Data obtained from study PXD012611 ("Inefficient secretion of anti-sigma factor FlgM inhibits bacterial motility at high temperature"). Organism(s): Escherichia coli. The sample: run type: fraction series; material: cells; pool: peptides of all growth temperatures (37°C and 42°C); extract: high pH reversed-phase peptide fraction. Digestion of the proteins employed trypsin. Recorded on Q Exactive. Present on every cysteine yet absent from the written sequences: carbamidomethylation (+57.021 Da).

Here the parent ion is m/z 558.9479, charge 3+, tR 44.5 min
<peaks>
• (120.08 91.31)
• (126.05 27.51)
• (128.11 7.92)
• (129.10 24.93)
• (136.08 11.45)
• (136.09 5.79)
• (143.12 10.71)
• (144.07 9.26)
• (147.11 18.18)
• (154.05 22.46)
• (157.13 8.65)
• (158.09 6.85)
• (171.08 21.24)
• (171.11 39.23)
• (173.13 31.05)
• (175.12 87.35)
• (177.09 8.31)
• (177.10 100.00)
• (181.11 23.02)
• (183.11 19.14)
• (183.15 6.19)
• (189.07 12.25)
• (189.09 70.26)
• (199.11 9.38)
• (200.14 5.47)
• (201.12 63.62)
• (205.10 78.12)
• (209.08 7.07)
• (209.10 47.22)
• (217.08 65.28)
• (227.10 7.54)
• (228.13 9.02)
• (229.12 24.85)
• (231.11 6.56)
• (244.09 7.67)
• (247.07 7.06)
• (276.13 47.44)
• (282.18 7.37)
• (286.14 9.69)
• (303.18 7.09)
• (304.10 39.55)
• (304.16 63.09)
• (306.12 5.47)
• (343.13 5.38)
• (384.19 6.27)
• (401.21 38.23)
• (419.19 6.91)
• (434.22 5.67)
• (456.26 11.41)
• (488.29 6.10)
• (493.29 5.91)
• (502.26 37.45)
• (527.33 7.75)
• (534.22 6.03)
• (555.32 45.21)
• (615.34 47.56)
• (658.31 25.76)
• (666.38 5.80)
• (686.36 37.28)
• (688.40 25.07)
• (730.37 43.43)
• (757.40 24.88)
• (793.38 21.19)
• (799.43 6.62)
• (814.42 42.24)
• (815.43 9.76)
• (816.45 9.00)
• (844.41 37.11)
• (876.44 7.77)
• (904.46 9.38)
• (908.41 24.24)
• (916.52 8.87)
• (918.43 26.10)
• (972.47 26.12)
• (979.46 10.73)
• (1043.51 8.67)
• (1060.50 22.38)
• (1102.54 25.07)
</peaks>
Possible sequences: {"RVEAVMAGMDITPER": "secure, 99%"}
Precursor mass error: -0.6 ppm
Bonds covered: 11 of 14
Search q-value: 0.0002
From protein: Putative ABC transporter arginine-binding protein 2 (artI, P30859)
Neutral mass: 1673.822 Da
Stretches of unproven order: R1-A4
Assignments: b2-NH3²⁺ 120.08; y1 175.12; y2 304.16; y5 615.34; b5 555.32; y6 730.37; b8 814.42; GMD internal 304.10; y3 401.21; y4 502.26; b6 686.36; y8 918.43; b7 757.40; b10 1060.50; b4 456.26; a5 527.33; y1-NH3 158.09; y3-NH3 384.19
Probably mixed in: SEMGDLAQSVSHMQR [z=3] - b2 217.08; y2 303.18; y3 434.22; y5 658.31; y7 844.41; y9 1043.51